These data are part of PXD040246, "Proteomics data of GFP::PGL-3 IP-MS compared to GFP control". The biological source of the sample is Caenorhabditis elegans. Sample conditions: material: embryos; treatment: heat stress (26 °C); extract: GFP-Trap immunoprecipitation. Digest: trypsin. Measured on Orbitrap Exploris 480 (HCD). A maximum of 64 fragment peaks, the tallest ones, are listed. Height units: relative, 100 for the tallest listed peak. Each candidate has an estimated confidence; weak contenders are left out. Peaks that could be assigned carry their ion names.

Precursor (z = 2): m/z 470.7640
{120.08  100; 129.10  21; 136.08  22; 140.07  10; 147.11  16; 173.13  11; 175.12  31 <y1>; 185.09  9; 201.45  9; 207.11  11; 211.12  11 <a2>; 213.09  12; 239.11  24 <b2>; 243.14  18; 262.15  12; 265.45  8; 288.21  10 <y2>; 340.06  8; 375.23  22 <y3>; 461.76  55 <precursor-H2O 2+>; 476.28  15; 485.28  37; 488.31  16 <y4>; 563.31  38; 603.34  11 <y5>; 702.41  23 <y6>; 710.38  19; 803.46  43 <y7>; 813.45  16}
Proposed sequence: HTVDLSIR (prob. 0.99)
Modified residues: none
Chemical formula: C40H69N13O13
Cleavages seen: 7 of 7
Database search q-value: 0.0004
Residues the ladder does not order: none